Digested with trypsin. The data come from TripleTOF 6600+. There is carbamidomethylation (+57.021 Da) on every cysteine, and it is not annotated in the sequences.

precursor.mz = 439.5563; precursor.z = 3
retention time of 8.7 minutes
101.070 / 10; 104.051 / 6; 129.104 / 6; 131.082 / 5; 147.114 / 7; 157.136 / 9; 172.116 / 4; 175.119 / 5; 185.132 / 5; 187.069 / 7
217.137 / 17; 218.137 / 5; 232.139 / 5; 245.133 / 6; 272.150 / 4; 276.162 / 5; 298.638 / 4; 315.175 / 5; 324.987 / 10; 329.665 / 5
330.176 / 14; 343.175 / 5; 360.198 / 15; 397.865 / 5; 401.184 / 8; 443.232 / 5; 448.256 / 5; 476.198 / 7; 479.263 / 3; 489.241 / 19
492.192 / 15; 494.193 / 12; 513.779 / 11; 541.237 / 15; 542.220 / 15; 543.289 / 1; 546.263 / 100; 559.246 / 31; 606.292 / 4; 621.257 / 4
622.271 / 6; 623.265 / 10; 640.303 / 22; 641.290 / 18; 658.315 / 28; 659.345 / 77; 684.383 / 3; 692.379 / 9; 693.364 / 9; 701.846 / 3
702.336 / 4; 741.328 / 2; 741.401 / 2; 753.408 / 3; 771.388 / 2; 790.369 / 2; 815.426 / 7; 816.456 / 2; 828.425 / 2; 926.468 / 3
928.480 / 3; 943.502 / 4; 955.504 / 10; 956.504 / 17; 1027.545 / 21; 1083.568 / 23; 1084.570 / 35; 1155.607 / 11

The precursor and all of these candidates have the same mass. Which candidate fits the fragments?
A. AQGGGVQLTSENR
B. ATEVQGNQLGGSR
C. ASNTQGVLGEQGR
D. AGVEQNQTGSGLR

ASNTQGVLGEQGR, candidate C. Matched ions (b and y): 2 for A, 1 for B, 13 for C and 1 for D.

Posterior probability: 0.99
What each peak is: 175.119 is y1+, 232.139 is y2+, 360.198 is y3+, 489.241 is y4+, 546.263 is y5+, 659.345 is y6+, 330.176 is y6++, 815.426 is y8+, 943.502 is y9+, 559.246 is b6+, 658.315 is b7+, 771.388 is b8+, 828.425 is b9+, 343.175 is y3-NH3+, 926.468 is y9-NH3+, 541.237 is b6-H2O+, 542.220 is b6-NH3+, 640.303 is b7-H2O+, 641.290 is b7-NH3+, 131.082 is a2+, 187.069 is int(GE), 101.070 is immonium Q